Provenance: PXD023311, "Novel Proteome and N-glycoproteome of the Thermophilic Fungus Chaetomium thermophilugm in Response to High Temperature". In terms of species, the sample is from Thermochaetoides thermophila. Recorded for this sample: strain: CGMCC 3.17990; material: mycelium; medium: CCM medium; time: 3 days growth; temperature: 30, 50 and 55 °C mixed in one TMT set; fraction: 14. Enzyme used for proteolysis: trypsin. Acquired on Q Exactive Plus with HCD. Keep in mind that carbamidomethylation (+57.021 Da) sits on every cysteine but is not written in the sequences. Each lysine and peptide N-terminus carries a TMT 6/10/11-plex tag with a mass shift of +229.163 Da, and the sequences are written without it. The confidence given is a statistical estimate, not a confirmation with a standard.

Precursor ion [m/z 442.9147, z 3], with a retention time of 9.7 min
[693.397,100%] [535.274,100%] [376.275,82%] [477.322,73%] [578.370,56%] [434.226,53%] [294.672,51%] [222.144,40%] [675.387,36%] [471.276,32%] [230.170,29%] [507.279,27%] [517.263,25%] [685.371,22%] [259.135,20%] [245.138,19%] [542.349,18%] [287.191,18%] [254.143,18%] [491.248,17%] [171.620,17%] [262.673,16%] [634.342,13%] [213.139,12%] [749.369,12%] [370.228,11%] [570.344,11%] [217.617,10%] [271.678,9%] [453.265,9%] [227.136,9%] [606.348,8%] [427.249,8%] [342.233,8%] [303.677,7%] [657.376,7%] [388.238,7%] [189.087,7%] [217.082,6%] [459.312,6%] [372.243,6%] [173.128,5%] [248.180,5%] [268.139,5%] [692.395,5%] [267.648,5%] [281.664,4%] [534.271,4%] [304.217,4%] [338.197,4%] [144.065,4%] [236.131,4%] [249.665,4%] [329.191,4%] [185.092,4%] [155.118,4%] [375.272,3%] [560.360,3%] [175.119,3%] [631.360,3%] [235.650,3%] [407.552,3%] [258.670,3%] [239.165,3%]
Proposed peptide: GM(+15.99)TVDTTK
ID confidence: 0.99
Formula: C50[13C]8H101N11[15N]2O19S
Calculated monoisotopic mass: 1325.7266 Da
Error: -3.3 ppm
Cleavages seen: 7 of 7
Measured neutral mass: 1325.722 Da
Residues whose order the peaks leave open: none
Fragment annotation: 376.28 is y1, 477.32 is y2, 239.17 is y2²⁺, 578.37 is y3, 693.40 is y4, 287.19 is b1, 434.23 is b2, 535.27 is b3, 634.34 is b4, 749.37 is b5, 459.31 is y2-H2O, 560.36 is y3-H2O, 675.39 is y4-H2O, 338.20 is y4-H2O²⁺, 370.23 is b2-CH4SO, 471.28 is b3-CH4SO, 517.26 is b3-H2O, 570.34 is b4-CH4SO, 685.37 is b5-CH4SO, 507.28 is a3, 606.35 is a4, 189.09 is internal DT-CO, 217.08 is internal DT, 230.17 is intact tag